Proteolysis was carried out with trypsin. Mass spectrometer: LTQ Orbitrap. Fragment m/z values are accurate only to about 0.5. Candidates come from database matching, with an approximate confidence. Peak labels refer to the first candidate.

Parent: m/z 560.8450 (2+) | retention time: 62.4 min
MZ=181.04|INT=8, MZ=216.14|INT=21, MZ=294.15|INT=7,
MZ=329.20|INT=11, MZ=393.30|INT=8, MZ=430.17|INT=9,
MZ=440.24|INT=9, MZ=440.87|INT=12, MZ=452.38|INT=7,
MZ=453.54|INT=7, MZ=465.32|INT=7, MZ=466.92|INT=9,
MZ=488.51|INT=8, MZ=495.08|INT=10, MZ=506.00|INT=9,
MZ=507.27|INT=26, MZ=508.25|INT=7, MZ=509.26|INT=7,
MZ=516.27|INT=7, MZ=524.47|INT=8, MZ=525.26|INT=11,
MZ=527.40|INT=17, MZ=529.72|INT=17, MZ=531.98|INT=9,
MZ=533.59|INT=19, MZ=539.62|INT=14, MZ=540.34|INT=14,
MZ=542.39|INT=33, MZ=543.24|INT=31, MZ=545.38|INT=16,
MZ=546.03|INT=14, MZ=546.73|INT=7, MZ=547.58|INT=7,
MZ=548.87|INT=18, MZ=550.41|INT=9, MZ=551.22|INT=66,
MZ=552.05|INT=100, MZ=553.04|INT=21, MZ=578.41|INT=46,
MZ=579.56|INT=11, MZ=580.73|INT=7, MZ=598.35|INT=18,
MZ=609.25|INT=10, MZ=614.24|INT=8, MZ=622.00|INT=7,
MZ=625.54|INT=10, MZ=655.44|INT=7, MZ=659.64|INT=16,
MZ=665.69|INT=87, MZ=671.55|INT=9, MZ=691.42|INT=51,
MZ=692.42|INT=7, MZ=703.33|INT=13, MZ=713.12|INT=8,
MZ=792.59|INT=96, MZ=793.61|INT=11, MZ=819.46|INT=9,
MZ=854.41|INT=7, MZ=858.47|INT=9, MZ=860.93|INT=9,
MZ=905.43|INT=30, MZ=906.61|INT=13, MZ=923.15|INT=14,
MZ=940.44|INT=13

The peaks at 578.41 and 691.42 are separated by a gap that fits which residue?
A difference of 113.01 is observed; it matches leucine or isoleucine (L/I), residue mass 113.08.

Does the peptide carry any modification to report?
Yes. On the peptide: a heavy SILAC label on R10.

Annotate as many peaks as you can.
| m/z | ion |
|---|---|
| 181.04 | y1 +R(+6) |
| 294.15 | y2 +I |
| 393.30 | y3 +V |
| 507.27 | y4 +N |
| 578.41 | y5 +A |
| 691.42 | y6 +L |
| 792.59 | y7 +T |
| 905.43 | y8 +I |
| 216.14 | b2 +TN |
| 329.20 | b3 +I |
| 430.17 | b4 +T |
| 614.24 | b6 +LA |
| 940.44 | b9 +NVI |
| 525.26 | b5-18 |
| 552.05 | precursor-18^2+ |
| 508.25 | y4 isotope |
| 579.56 | y5 isotope |
| 692.42 | y6 isotope |
| 793.61 | y7 isotope |
| 906.61 | y8 isotope |

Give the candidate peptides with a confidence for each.
1. TNITLANVIR(+6) (confidence 0.99)

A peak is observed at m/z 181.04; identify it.
m/z 181.04 = y1; the last residue (R), charge 1+.